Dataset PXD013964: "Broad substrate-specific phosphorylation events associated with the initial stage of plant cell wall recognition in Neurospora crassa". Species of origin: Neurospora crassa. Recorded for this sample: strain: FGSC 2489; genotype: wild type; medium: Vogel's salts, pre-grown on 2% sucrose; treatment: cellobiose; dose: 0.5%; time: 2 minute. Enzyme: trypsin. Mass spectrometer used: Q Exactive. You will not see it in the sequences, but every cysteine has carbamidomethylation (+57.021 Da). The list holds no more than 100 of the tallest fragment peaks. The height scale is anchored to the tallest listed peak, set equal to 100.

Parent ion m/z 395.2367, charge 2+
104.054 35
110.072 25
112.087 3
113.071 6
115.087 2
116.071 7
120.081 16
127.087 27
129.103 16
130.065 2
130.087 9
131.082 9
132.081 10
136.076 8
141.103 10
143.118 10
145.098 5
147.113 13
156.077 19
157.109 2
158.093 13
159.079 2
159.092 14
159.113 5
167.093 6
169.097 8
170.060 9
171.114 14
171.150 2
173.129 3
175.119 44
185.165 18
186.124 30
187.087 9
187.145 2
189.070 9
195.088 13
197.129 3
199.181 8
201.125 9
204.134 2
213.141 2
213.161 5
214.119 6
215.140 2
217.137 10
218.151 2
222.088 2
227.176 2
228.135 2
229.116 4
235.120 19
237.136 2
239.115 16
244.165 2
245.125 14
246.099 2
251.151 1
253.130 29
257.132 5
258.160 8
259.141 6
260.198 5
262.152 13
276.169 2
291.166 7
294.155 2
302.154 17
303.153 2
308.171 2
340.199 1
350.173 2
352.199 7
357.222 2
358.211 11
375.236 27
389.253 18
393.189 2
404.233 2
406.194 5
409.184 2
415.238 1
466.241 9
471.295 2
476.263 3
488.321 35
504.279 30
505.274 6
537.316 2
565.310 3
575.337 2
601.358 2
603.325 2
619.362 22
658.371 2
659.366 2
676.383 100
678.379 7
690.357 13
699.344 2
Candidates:
  IGMILSR - 0.99
Chemical formula: C34H64N10O9S
Cleavages seen: 6 of 6
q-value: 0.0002
From protein: Bystin (NCU08323, Q7SA65)
Position in protein: 208-214
Observed mass: 788.459 Da
Order not shown by the fragments: none
Fragment ions:
M immonium	104.054
R-NH3 immonium	112.087
a(2)+	143.118
y(1)-H2O+	157.109
y(1)-NH3+	158.093
b(2)+	171.114
y(1)+	175.119
y(2)-NH3+	245.125
y(2)+	262.152
b(3)+	302.154
y(3)-H2O+	357.222
y(3)-NH3+	358.211
y(3)+	375.236
b(4)+	415.238
y(4)-NH3+	471.295
y(4)+	488.321
y(5)+	619.362
y(6)-H2O+	658.371
y(6)+	676.383